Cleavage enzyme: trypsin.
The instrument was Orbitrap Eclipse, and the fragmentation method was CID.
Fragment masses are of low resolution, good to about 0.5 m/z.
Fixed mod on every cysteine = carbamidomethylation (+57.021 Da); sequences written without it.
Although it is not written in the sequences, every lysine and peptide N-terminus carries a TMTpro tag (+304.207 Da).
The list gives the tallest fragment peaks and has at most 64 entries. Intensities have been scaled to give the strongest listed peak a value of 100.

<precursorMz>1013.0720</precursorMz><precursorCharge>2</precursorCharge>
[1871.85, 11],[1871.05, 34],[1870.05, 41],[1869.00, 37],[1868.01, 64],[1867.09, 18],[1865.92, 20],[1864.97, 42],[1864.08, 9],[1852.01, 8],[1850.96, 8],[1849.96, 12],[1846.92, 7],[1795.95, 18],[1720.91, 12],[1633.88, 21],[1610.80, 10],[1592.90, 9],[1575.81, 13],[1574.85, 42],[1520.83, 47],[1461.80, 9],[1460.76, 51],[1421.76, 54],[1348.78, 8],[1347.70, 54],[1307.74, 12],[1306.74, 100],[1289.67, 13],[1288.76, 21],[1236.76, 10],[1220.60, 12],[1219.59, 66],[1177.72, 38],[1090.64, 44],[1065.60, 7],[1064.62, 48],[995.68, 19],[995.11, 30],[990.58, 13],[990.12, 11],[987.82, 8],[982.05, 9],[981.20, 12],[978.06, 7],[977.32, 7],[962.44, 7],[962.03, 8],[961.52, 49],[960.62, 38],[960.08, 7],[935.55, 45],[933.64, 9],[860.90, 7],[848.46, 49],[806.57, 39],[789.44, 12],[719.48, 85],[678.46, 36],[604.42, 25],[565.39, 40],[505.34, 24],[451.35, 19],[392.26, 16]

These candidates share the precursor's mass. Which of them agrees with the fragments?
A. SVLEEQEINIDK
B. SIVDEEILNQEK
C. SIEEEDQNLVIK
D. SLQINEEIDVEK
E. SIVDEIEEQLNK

SIVDEIEEQLNK, labeled E. The number of matched b and y ions is 7 for A, 15 for B, 7 for C, 7 for D and 22 for E.

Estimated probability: 99%
Assignments: 392.26 -> b1; 451.35 -> y1; 505.34 -> b2; 565.39 -> y2; 604.42 -> b3; 678.46 -> y3; 719.48 -> b4; 789.44 -> y4-NH3; 806.57 -> y4; 848.46 -> b5; 935.55 -> y5; 961.52 -> b6; 1064.62 -> y6; 1065.60 -> y6 M+1; 1090.64 -> b7; 1177.72 -> y7; 1219.59 -> b8; 1220.60 -> b8 M+1; 1288.76 -> y8-H2O; 1306.74 -> y8; 1307.74 -> y8 M+1; 1347.70 -> b9; 1348.78 -> b9 M+1; 1421.76 -> y9; 1460.76 -> b10; 1461.80 -> b10 M+1; 1520.83 -> y10; 1574.85 -> b11; 1575.81 -> b11 M+1; 1633.88 -> y11